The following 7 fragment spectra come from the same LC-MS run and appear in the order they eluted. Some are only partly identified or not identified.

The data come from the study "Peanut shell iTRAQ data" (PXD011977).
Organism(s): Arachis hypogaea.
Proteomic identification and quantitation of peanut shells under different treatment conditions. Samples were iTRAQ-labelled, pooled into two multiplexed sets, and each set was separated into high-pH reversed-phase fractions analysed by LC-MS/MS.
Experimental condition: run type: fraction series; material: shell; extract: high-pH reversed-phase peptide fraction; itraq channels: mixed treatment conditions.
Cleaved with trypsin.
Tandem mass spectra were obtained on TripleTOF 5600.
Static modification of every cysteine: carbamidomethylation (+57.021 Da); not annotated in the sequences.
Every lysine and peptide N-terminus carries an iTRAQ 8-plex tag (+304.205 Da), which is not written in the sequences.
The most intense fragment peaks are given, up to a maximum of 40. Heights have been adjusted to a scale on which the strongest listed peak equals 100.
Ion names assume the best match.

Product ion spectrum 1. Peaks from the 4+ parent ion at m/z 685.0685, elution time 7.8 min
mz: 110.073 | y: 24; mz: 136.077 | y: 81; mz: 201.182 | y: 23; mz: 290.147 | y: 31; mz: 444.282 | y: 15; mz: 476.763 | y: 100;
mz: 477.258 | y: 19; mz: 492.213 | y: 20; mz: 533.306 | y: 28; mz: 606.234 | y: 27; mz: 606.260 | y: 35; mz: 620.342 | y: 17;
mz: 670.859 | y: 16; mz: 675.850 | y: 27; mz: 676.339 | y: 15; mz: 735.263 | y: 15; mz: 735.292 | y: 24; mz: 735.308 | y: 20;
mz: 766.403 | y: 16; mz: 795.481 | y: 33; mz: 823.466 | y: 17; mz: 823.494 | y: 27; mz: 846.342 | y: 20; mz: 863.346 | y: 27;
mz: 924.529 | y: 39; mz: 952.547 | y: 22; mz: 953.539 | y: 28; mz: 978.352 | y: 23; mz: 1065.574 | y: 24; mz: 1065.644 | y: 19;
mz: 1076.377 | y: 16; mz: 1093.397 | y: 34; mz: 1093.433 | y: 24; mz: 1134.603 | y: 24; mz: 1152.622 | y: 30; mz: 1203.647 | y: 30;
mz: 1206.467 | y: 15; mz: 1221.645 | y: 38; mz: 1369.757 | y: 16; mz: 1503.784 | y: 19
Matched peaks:
- y2, 290.147
- y4, 492.213
- y6, 735.292
- y7, 863.346
- y9, 1093.397
- y10, 1206.467
- b4, 823.494
- b5(2+), 476.763
- b6(2+), 533.306
- b7, 1152.622
- b8(2+), 620.342
- b10(2+), 766.403
- y9-NH3, 1076.377
- b8-H2O, 1221.645
- b9-H2O(2+), 675.850
- b9-NH3(2+), 676.339
- immonium H, 110.073
- immonium Y, 136.077
Best hit: RPQHEISSEYIDDQENSDRD - 99%

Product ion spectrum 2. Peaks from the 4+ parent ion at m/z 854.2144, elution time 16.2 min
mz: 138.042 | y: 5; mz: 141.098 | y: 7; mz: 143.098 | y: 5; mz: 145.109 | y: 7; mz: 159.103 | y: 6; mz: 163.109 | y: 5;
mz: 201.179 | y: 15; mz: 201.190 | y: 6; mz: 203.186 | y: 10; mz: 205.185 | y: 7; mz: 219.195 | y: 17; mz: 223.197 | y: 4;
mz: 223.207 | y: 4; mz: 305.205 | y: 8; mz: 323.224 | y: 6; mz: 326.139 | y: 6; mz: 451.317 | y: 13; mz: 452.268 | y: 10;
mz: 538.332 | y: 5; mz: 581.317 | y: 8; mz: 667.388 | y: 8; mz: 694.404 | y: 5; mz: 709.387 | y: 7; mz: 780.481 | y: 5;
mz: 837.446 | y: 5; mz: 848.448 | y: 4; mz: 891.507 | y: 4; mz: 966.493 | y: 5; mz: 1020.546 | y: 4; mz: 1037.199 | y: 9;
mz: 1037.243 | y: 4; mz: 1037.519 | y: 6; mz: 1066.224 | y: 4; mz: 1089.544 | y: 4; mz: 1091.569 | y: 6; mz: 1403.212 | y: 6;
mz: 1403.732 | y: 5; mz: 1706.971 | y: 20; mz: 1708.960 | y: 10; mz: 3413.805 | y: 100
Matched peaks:
- y1, 451.317
- y3, 667.388
- y4, 780.481
- b2, 581.317
- b3, 709.387
- b4, 837.446
- b5, 966.493
- y5-H2O, 891.507
- y6-H2O, 1020.546
Best hit: FEQQEEESAKKEEEIESK - 90%

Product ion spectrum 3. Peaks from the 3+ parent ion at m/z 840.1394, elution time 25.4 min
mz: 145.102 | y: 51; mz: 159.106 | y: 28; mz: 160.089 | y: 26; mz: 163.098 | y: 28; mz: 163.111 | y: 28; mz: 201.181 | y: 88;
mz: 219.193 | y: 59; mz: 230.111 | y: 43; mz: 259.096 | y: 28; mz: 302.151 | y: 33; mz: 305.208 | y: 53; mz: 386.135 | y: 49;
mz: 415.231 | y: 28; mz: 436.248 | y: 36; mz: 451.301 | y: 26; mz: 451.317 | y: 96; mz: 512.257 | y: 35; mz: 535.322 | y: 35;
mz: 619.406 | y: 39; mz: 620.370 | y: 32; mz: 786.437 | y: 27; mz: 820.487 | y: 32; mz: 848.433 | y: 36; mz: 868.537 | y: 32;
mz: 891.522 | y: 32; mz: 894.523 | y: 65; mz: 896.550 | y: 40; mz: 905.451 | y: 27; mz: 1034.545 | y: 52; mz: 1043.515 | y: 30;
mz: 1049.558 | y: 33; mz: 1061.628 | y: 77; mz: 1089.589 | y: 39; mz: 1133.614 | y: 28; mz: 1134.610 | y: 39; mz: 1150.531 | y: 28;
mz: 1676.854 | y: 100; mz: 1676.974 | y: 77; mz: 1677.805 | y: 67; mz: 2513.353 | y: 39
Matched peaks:
- y1, 451.317
- y3, 619.406
- b7, 1049.558
Best hit: QLMGESVIGPQEVVQPAK - 60%

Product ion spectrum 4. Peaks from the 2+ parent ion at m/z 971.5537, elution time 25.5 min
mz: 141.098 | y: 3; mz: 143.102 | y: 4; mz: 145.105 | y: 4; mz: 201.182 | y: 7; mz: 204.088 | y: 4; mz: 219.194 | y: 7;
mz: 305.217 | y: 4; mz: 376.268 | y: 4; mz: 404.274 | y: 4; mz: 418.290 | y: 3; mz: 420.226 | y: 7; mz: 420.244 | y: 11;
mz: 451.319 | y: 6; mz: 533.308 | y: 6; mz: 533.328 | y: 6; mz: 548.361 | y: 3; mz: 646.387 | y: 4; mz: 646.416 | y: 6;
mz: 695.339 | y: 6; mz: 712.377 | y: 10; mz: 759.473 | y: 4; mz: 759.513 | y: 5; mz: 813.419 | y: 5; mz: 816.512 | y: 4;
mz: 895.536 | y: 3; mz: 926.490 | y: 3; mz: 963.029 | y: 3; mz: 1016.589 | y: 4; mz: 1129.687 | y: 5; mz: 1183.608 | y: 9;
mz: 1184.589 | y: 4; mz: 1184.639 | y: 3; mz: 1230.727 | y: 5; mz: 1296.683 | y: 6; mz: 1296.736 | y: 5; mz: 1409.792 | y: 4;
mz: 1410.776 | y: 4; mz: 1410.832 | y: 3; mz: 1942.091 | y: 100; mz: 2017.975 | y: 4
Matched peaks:
- y6, 712.377
- y7, 813.419
- y8, 926.490
- y11, 1183.608
- y12, 1296.683
- y13, 1409.792
- b1, 420.244
- b2, 533.328
- b3, 646.416
- b5, 816.512
- b7, 1016.589
- b8, 1129.687
- b9, 1230.727
- y6-NH3, 695.339
- p-NH3(2+), 963.029
- p, 1942.091
Best hit: DIILGAEITPPSQQR - 99%

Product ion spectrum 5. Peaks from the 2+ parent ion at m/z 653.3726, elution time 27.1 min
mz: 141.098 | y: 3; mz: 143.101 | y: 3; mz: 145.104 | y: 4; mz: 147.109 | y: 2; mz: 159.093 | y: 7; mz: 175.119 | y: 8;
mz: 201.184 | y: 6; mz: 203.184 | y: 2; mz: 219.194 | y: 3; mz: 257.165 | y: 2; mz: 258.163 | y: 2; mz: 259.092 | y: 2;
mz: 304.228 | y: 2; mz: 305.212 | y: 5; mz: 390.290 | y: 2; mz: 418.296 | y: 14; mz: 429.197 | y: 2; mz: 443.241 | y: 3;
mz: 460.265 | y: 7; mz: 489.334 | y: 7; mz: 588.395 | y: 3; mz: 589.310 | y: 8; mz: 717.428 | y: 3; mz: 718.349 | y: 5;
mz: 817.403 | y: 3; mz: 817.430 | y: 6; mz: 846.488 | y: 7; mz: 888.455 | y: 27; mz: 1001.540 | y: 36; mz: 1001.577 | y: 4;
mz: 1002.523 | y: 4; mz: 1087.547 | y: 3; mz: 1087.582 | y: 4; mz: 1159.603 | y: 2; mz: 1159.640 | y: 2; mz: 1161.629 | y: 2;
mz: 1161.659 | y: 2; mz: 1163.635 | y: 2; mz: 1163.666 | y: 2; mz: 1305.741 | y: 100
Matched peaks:
- y1, 175.119
- y3, 460.265
- y4, 589.310
- y5, 718.349
- y6, 817.430
- y7, 888.455
- b1, 418.296
- b2, 489.334
- b3, 588.395
- b5, 846.488
- y2-NH3, 257.165
- y3-NH3, 443.241
- p, 1305.741
- internal AVEE, 429.197
- immonium W, 159.093
- intact tag, 305.212
Best hit: IAVEEWVR - 99%

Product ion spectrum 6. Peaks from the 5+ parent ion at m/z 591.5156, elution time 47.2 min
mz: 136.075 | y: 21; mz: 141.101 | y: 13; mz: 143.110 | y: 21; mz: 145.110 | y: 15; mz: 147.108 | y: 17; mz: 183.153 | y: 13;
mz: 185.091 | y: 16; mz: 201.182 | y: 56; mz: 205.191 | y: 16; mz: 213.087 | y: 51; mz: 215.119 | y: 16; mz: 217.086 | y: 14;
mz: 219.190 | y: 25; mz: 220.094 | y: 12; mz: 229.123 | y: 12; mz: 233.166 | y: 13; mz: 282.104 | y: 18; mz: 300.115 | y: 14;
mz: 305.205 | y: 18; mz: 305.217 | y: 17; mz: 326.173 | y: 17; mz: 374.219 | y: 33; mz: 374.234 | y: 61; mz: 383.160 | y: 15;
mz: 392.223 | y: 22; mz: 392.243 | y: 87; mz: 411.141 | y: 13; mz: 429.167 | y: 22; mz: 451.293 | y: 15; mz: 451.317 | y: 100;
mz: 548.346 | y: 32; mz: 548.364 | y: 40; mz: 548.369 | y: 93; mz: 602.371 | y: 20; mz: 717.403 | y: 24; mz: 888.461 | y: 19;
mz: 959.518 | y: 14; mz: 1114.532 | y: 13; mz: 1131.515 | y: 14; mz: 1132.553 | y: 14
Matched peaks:
- y1, 451.317
- y2, 548.369
- b1, 392.243
- b3, 602.371
- b4, 717.403
- b6, 888.461
- b7, 959.518
- b9-NH3, 1114.532
- internal PDS, 300.115
Best hit: SPIDNGADGIAFFIAAPDSEIPK - 90%

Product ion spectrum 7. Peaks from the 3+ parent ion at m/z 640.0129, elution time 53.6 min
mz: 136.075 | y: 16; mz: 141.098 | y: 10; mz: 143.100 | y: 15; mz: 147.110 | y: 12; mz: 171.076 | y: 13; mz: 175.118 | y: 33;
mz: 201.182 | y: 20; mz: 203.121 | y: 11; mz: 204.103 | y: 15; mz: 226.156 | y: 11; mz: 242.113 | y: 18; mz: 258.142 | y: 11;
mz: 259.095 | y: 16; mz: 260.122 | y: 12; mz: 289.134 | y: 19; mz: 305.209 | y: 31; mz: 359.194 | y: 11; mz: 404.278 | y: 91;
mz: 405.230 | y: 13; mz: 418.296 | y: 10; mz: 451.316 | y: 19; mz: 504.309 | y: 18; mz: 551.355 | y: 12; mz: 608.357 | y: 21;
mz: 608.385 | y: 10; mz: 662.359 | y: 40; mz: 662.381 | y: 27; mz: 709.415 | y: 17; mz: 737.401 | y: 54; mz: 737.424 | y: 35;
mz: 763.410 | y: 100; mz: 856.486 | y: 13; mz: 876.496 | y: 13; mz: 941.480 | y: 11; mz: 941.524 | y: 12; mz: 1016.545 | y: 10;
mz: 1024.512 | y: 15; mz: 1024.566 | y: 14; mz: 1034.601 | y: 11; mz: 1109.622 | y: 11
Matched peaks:
- y1, 175.118
- y3, 405.230
- y3(2+), 203.121
- y6, 662.359
- y7, 763.410
- y8, 876.496
- b1, 404.278
- b2, 551.355
- b4, 737.424
- y2-NH3, 289.134
- y10-H2O, 1016.545
- a4, 709.415
- internal TSA-H2O, 242.113
- internal TSA, 260.122
- internal TSAV, 359.194
Best hit: VFGEFGTITSAVVMR - 99%